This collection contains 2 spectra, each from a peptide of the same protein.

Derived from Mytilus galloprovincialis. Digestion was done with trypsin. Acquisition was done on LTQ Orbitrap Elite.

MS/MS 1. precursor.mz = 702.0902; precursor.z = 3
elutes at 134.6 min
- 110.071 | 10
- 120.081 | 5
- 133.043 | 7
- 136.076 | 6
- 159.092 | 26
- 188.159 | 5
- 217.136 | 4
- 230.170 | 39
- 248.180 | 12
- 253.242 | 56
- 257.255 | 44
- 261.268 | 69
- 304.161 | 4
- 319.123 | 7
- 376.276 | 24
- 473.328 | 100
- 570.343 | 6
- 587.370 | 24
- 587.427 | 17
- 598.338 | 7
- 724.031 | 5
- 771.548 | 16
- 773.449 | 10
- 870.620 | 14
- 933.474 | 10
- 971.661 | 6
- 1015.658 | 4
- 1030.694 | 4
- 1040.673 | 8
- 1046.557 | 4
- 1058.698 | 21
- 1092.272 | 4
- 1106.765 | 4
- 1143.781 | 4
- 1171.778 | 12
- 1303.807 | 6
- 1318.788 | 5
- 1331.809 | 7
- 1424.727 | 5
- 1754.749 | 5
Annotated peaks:
133.043 Imm-C(cam)
159.092 Imm-W
230.170 whole tag
376.276 y1
473.328 y2
570.343 y3-NH3
587.370 y3
587.427 b1
771.548 b3
773.449 y4
870.620 b4
933.474 y5
971.661 b5
1030.694 a6
1040.673 b6-H2O
1046.557 y6
1058.698 b6
1143.781 a7
1171.778 b7
1303.807 a8
1331.809 b8
ID: [TMT6plex]-K[TMT6plex]LAVTSLC[Carbamidomethyl]WNPK[TMT6plex], 0.99

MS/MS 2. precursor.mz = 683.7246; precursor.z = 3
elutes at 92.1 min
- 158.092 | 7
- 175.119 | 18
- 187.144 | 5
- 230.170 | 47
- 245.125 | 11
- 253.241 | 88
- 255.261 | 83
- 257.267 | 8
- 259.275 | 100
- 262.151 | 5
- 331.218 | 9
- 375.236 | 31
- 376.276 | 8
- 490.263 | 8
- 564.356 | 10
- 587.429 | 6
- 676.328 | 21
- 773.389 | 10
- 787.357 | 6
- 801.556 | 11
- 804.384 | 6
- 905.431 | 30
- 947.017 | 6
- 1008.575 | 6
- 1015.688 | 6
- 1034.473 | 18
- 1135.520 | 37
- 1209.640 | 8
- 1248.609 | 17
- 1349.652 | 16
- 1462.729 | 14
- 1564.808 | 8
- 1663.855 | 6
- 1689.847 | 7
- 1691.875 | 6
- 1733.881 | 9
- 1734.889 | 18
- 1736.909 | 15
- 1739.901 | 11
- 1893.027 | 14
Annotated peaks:
158.092 y1-NH3
175.119 y1
230.170 whole tag
245.125 y2-NH3
262.151 y2
375.236 y3
490.263 y4
564.356 b6-NH3 2+
587.429 b1
676.328 y6
787.357 y7-NH3
801.556 b3
804.384 y7
905.431 y8
1015.688 b5
1034.473 y9
1135.520 y10
1248.609 y11
1349.652 y12
1462.729 y13
ID: [TMT6plex]-K[TMT6plex]LTITETQGEDISR, 0.99

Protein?
Dynein intermediate chain 1, axonemal (MGAL_10B006669, A0A8B6GJK9).

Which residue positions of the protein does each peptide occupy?
KLTITETQGEDISR (261-274), KLAVTSLCWNPK (328-339).

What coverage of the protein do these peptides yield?
The protein has 715 residues and they cover 26 of them (4%).